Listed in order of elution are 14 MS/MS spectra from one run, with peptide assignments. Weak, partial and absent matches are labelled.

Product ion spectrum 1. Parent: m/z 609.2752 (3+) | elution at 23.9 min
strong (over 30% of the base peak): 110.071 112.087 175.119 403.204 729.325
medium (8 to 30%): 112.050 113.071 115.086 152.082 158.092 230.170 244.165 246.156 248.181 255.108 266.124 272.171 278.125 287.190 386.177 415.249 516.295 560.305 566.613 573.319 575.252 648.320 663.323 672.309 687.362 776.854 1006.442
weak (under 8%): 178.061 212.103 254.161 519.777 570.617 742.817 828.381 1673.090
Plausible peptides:
  [+229.1629]-GQTGNSS[+79.9663]RGPGDGGNR - low, 50%
  [+229.1629]-GQTGNS[+79.9663]SRGPGDGGNR - low, 45%
Species: Homo sapiens | Observed mass: 1824.804 Da
Interpreted peaks, assuming the first:
mz,ion
112.087,Imm-R-NH3
158.092,y1-NH3
175.119,y1
212.103,int GPG
230.170,cleaved tag
287.190,b1
386.177,y4-NH3
403.204,y4
415.249,b2
516.295,b3
573.319,b4
575.252,y6
663.323,b12-H3PO4++
672.309,y7
687.362,b5
729.325,y8

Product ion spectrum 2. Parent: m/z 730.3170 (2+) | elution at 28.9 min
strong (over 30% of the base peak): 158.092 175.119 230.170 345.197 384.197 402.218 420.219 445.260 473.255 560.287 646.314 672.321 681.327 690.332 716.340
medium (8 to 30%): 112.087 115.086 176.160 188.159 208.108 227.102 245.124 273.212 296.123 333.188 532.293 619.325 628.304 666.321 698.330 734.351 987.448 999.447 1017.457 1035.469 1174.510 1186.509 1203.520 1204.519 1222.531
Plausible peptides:
  [+229.1629]-DGASSS[+79.9663]PESASR - fairly high, 90%
  [+229.1629]-DGASS[+79.9663]SPESASR - very low, 10%
Molecular formula: C51[13C]4H92N16[15N]O27P | Theoretical neutral mass: 1458.6191 Da | Precursor mass error: +0.3 ppm | Matched intensity: 63% | Species: Homo sapiens | Observed mass: 1458.619 Da
Interpreted peaks, assuming the first:
mz,ion
112.087,Imm-R-NH3
158.092,y1-NH3
175.119,y1
227.102,int PE
230.170,cleaved tag
245.124,y2-NH3
333.188,y3
345.197,b1
402.218,b2
420.219,y4
445.260,a3
473.255,b3
532.293,a4
560.287,b4
628.304,y6-H2O
646.314,y6
681.327,prec-H3PO4++
716.340,b6-H3PO4
1017.457,y11-H3PO4

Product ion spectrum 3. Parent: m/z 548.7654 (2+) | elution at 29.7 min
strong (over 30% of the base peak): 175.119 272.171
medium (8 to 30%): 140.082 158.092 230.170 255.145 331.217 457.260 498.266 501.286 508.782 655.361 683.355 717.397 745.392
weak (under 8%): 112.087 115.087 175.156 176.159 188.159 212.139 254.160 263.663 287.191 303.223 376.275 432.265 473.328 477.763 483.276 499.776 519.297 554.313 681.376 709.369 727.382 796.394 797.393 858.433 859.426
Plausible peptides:
  [+229.1629]-TTS[+79.9663]PEPR - high, 98%
Molecular formula: C40[13C]4H75N11[15N]O18P | Theoretical neutral mass: 1095.5164 Da | Precursor mass error: -0.2 ppm | Matched intensity: 63% | Species: Homo sapiens | Observed mass: 1095.516 Da
Interpreted peaks:
mz,ion
112.087,Imm-R-NH3
158.092,y1-NH3
175.119,y1
230.170,cleaved tag
254.160,y2-H2O
255.145,y2-NH3
272.171,y2
303.223,a1
331.217,b1
432.265,b2
498.266,y4
499.776,prec-H3PO4++
501.286,b3-H3PO4
727.382,b5-H3PO4

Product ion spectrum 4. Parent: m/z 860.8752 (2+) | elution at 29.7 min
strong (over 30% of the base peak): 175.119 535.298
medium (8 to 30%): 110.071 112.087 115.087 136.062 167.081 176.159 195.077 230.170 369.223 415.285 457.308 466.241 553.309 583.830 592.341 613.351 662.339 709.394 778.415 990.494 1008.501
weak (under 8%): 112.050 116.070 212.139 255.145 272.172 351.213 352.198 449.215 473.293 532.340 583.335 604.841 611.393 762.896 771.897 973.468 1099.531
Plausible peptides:
  [+229.1629]-ARHDS[+79.9663]PDPS[+79.9663]PPR - high, 99%
Molecular formula: C63[13C]4H108N21[15N]O27P2 | Theoretical neutral mass: 1719.7334 Da | Precursor mass error: +1.4 ppm | Matched intensity: 56% | Species: Homo sapiens | Observed mass: 1719.736 Da
Interpreted peaks:
mz,ion
110.071,Imm-H
112.087,Imm-R-NH3
175.119,y1
230.170,cleaved tag
255.145,y2-NH3
272.172,y2
351.213,y3-H2O
352.198,y3-NH3
369.223,y3
457.308,b2
535.298,y5-H3PO4
709.394,b4
778.415,b5-H3PO4
990.494,b7-H3PO4

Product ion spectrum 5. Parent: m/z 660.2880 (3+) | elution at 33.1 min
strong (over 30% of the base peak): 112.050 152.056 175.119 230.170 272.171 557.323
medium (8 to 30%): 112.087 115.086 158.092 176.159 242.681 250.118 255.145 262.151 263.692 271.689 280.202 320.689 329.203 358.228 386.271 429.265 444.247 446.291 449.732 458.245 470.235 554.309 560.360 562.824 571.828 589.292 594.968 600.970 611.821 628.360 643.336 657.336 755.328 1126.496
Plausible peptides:
  [+229.1629]-RRDEELSS[+79.9663]EES[+79.9663]PR - low, 50%
  [+229.1629]-RRDEELS[+79.9663]SEES[+79.9663]PR - low, 45%
Species: Homo sapiens | Observed mass: 1977.842 Da
Interpreted peaks, assuming the first:
mz,ion
112.087,Imm-R-NH3
158.092,y1-NH3
175.119,y1
230.170,cleaved tag
255.145,y2-NH3
271.689,b2++
272.171,y2
320.689,b3-NH3++
329.203,b3++
386.271,b1
449.732,b5-NH3++
458.245,b5++
470.235,y4-H3PO4
657.336,b9-H3PO4++

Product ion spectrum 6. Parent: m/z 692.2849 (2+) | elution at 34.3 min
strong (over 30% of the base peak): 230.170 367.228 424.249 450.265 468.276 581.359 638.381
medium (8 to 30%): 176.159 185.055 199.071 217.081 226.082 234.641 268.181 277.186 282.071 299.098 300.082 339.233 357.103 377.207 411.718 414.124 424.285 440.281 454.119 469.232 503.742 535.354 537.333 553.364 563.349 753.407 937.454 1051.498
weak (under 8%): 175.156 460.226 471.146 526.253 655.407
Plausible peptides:
  [+229.1629]-HTLGDS[+79.9663]DNES - high, 99%
Molecular formula: C49[13C]4H84N14[15N]O26P | Theoretical neutral mass: 1382.5554 Da | Precursor mass error: -0.1 ppm | Matched intensity: 70% | Species: Homo sapiens | Observed mass: 1382.555 Da
Interpreted peaks:
mz,ion
217.081,y2-H2O
230.170,cleaved tag
339.233,a1
367.228,b1
377.207,b5++
411.718,b6-H3PO4++
440.281,a2
450.265,b2-H2O
468.276,b2
469.232,b7-H3PO4++
526.253,b8-H3PO4++
553.364,a3
563.349,b3-H2O
581.359,b3
638.381,b4
753.407,b5
937.454,b7-H3PO4
1051.498,b8-H3PO4

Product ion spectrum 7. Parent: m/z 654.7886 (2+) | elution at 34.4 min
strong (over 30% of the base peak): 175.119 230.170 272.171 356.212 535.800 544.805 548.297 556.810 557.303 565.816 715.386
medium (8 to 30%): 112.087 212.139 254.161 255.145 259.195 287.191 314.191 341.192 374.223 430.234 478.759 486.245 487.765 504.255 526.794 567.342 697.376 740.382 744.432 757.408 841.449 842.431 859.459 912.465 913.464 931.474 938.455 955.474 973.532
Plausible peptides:
  [+229.1629]-GS[+79.9663]PRYS[+79.9663]PR - fairly high, 95%
  [+229.1629]-GSPRY[+79.9663]S[+79.9663]PR - very low, 5%
Molecular formula: C47[13C]4H84N15[15N]O20P2 | Theoretical neutral mass: 1307.5628 Da | Precursor mass error: -0.1 ppm | Matched intensity: 34% | Species: Homo sapiens | Observed mass: 1307.563 Da
Interpreted peaks, assuming the first:
mz,ion
112.087,Imm-R-NH3
175.119,y1
230.170,cleaved tag
254.161,y2-H2O
255.145,y2-NH3
259.195,a1
272.171,y2
287.191,b1
341.192,y3-H3PO4
356.212,b2-H3PO4
504.255,y4-H3PO4
757.408,y6-H3PO4

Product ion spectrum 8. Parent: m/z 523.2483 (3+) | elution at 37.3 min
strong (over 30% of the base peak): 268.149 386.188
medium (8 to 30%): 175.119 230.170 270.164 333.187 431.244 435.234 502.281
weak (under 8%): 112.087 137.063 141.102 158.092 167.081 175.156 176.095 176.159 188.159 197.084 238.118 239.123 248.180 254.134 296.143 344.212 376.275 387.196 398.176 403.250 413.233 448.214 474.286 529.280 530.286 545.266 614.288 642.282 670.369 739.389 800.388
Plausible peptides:
  [+229.1629]-NSAPASVS[+79.9663]PDGTR - fairly high, 95%
Molecular formula: C58[13C]4H104N18[15N]O26P | Theoretical neutral mass: 1566.7242 Da | Precursor mass error: -0.7 ppm | Matched intensity: 38% | Species: Homo sapiens | Observed mass: 1566.723 Da
Interpreted peaks:
mz,ion
112.087,Imm-R-NH3
158.092,y1-NH3
175.119,y1
230.170,cleaved tag
333.187,y3
344.212,b1
403.250,a2
413.233,b2-H2O
431.244,b2
448.214,y4
474.286,a3
502.281,b3
545.266,y5
614.288,y6-H3PO4
670.369,b5
739.389,b6-H2O
800.388,y8-H3PO4

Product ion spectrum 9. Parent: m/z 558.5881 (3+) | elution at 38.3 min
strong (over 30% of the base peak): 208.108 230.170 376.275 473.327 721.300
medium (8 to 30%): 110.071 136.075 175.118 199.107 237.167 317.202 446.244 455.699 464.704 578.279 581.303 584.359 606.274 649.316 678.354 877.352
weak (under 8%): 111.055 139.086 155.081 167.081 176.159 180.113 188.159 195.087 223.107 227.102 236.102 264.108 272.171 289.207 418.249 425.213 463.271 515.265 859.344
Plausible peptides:
  [+229.1629]-SEC[+57.0215]DSS[+79.9663]PEPK[+229.1629] - fairly high, 90%
  [+229.1629]-SEC[+57.0215]DS[+79.9663]SPEPK[+229.1629] - very low, 10%
Molecular formula: C60[13C]8H111N14[15N]2O28PS | Theoretical neutral mass: 1672.7421 Da | Precursor mass error: +0.2 ppm | Matched intensity: 62% | Species: Homo sapiens | Observed mass: 1672.742 Da
Interpreted peaks, assuming the first:
mz,ion
199.107,int PE-CO
227.102,int PE
230.170,cleaved tag
237.167,y2++
289.207,a1
317.202,b1
376.275,y1
418.249,a2
446.244,b2
473.327,y2
578.279,a3
584.359,y3-H2O
606.274,b3
721.300,b4
877.352,b6-H3PO4

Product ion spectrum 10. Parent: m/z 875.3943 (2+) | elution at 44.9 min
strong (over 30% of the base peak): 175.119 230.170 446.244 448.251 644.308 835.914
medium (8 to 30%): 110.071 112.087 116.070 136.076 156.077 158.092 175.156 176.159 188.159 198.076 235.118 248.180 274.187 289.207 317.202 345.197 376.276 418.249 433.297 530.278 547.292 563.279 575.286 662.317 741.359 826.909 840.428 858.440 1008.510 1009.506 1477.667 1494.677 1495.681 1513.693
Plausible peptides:
  [+229.1629]-SEES[+79.9663]PVYSNSSVR - medium, 70%
  [+229.1629]-SEESPVYS[+79.9663]NSSVR - very low, 15%
  anything else - very low, 15%
Species: Homo sapiens | Observed mass: 1748.774 Da
Interpreted peaks, assuming the first:
mz,ion
112.087,Imm-R-NH3
136.076,Imm-Y
158.092,y1-NH3
175.119,y1
230.170,cleaved tag
274.187,y2
289.207,a1
317.202,b1
418.249,a2
446.244,b2
448.251,y4
547.292,a3
575.286,b3
644.308,b4-H3PO4
741.359,b5-H3PO4
840.428,b6-H3PO4
1008.510,y9

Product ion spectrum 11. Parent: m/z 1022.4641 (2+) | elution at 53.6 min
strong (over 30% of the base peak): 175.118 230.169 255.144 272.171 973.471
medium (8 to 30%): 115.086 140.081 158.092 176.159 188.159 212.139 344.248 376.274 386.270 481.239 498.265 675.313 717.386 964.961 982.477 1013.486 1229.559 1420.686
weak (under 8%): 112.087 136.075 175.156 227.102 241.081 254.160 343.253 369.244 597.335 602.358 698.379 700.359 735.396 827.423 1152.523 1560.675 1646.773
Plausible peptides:
  [+229.1629]-RFS[+79.9663]DSEGEETVPEPR - high, 98%
Molecular formula: C80[13C]4H132N22[15N]O34P | Theoretical neutral mass: 2042.9149 Da | Precursor mass error: -0.6 ppm | Matched intensity: 73% | Species: Homo sapiens | Observed mass: 2042.914 Da
Interpreted peaks:
mz,ion
112.087,Imm-R-NH3
158.092,y1-NH3
175.118,y1
227.102,int PE
230.169,cleaved tag
254.160,y2-H2O
255.144,y2-NH3
272.171,y2
386.270,b1
481.239,y4-NH3
498.265,y4
597.335,y5
602.358,b3-H3PO4
675.313,b10-H3PO4++
698.379,y6
717.386,b4-H3PO4
827.423,y7
973.471,prec-H3PO4++
1013.486,y9
1229.559,y11
1560.675,y14-H3PO4

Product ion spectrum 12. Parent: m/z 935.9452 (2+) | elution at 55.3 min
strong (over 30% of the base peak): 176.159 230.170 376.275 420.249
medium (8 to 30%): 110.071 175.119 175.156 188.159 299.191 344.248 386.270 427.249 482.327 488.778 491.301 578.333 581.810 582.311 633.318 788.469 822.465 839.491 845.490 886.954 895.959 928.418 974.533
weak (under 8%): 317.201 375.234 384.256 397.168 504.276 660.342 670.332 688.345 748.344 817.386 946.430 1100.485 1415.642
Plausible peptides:
  [+229.1629]-S[+79.9663]QGGEEEGPLSDK[+229.1629] - high, 99%
Molecular formula: C69[13C]8H126N17[15N]2O32P | Theoretical neutral mass: 1869.8763 Da | Precursor mass error: -0.2 ppm | Matched intensity: 45% | Species: Homo sapiens | Observed mass: 1869.876 Da
Interpreted peaks:
mz,ion
230.170,cleaved tag
376.275,y1
397.168,b1
427.249,b2-H3PO4
491.301,y2
578.333,y3
670.332,b5-H3PO4
788.469,y5
845.490,y6
886.954,prec-H3PO4++
928.418,b7-H3PO4
974.533,y7

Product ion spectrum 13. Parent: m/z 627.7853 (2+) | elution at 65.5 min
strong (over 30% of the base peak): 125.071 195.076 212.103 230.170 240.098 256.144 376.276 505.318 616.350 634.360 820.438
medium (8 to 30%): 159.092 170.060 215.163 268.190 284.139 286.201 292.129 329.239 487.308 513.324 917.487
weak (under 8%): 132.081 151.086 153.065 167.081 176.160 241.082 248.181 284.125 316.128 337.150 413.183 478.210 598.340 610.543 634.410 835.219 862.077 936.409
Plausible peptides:
  [+42.0106]-T[+79.9663]NPWEEK[+229.1629] - high, 99%
Molecular formula: C50[13C]4H81N11[15N]O20P | Theoretical neutral mass: 1253.5532 Da | Precursor mass error: +2.2 ppm | Matched intensity: 71% | Species: Homo sapiens | Observed mass: 1253.556 Da
Interpreted peaks:
mz,ion
159.092,Imm-W
212.103,int NP
230.170,cleaved tag
240.098,b2-H3PO4
256.144,int PW-CO
284.139,int PW
316.128,int WE
337.150,b3-H3PO4
376.276,y1
413.183,int PWE
487.308,y2-H2O
505.318,y2
616.350,y3-H2O
634.360,y3
820.438,y4
917.487,y5

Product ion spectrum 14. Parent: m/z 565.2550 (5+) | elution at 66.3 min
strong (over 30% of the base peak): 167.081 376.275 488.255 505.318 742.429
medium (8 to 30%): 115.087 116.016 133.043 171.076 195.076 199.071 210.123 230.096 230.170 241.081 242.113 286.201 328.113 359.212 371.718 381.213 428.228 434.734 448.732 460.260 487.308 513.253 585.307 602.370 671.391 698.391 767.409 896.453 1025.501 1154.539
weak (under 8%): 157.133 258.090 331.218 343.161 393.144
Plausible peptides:
  [+229.1629]-EEPLS[+79.9663]EEEPC[+57.0215]TSTAIAS[+79.9663]PEK[+229.1629] - high, 99%
Molecular formula: C107[13C]8H188N24[15N]2O49P2S | Theoretical neutral mass: 2821.2424 Da | Precursor mass error: -1.3 ppm | Matched intensity: 66% | Species: Homo sapiens | Observed mass: 2821.239 Da
Interpreted peaks:
mz,ion
133.043,Imm-C(cam)
230.096,int PC[+57.0215]-CO
230.170,cleaved tag
258.090,int PC[+57.0215]
331.218,a1
359.212,b1
371.718,y5-H3PO4++
376.275,y1
460.260,a2
487.308,y2-H2O
488.255,b2
505.318,y2
585.307,b3
602.370,y3
671.391,y4-H3PO4
698.391,b4
742.429,y5-H3PO4
767.409,b5-H3PO4
896.453,b6-H3PO4
1025.501,b7-H3PO4
1154.539,b8-H3PO4

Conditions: Species of origin: Homo sapiens. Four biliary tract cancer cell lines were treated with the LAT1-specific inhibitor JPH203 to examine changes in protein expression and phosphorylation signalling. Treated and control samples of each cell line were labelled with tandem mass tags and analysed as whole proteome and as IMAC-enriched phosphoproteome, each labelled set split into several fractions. Conditions of this sample: strain: KKU-100; material: biliary tract cancer cells; extract: IMAC phosphopeptide enrichment. Digestion was done with trypsin. Mass spectrometer used: Q Exactive.